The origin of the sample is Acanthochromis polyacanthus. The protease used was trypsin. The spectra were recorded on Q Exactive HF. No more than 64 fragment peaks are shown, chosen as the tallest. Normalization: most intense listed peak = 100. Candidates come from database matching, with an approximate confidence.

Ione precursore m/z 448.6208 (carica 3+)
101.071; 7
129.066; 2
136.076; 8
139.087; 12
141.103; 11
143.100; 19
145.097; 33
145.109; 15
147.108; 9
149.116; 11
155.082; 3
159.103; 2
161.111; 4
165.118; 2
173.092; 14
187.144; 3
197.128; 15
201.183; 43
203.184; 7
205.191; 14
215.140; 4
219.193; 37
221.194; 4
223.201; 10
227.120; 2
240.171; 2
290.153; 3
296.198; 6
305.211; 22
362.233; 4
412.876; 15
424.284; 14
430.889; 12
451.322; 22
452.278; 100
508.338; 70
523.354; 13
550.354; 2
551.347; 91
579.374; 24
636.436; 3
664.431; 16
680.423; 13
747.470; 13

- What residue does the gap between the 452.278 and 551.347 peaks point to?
  The step is 99.069; valine (V) has residue mass 99.068 and matches it.

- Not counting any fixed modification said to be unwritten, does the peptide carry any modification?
  Yes; an iTRAQ 8-plex tag on the N-terminus and an iTRAQ 8-plex tag on K7.

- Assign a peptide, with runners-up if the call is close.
  1) [iTRAQ8plex]-FVLTAGK[iTRAQ8plex] [99%]

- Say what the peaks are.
  508.338 [y2], 579.374 [y3], 680.423 [y4], 452.278 [b1], 551.347 [b2], 664.431 [b3], 747.470 [b4-H2O], 424.284 [a1], 523.354 [a2], 636.436 [a3], 101.071 [internal AG-CO], 129.066 [internal AG], 145.097 [internal TA-CO], 155.082 [internal TA-H2O], 173.092 [internal TA], 187.144 [internal LT-CO], 197.128 [internal LT-H2O], 215.140 [internal LT], 305.211 [whole tag]

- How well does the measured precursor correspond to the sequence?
  The expected m/z is 448.6217, making the error -2.1 ppm.